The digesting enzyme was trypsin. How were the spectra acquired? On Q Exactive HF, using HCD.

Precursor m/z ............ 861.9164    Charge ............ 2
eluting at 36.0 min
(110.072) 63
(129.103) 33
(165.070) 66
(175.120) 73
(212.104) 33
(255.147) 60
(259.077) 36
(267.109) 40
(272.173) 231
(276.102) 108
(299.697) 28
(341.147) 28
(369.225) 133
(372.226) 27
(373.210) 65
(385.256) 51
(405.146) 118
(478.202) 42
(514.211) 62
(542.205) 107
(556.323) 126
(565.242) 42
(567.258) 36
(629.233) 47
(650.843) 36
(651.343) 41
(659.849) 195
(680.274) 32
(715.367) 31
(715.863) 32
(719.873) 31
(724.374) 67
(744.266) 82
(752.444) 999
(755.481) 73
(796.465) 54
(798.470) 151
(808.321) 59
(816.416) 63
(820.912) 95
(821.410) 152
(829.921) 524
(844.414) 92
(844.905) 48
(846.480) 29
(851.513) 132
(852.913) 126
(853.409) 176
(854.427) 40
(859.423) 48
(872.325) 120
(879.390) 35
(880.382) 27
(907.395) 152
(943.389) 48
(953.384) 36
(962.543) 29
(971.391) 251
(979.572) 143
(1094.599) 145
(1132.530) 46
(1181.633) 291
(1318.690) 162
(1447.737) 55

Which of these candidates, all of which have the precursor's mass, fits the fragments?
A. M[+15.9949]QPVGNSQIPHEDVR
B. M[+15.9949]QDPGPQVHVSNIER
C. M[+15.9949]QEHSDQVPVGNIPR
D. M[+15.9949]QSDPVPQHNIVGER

C
The matched b and y ions number 4 for A, 4 for B, 20 for C and 4 for D.

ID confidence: very high
Peaks accounted for: 752.444: y7, 829.921: parent-CH4SO 2+, 1181.633: y11, 971.391: b8, 272.173: y2, 659.849: y12 2+, 853.409: parent-NH3 2+, 1318.690: y12, 907.395: b8-CH4SO, 1094.599: y10, 979.572: y9, 851.513: y8, 852.913: parent-H2O 2+, 556.323: y5, 872.325: b7, 405.146: b3, 276.102: b2, 542.205: b4, 744.266: b6, 175.120: y1, 724.374: y13 2+, 110.072: imm(H), 514.211: a4, 255.147: y2-NH3, 808.321: b7-CH4SO, 1447.737: y13, 385.256: y3, 629.233: b5, 565.242: b5-CH4SO, 651.343: y12-H2O 2+ 13C, 267.109: internal-EH, 650.843: y12-H2O 2+, 953.384: b8-H2O, 259.077: b2-NH3, 212.104: b2-CH4SO, 715.863: y13-NH3 2+, 715.367: y13-H2O 2+, 962.543: y9-NH3, 341.147: b3-CH4SO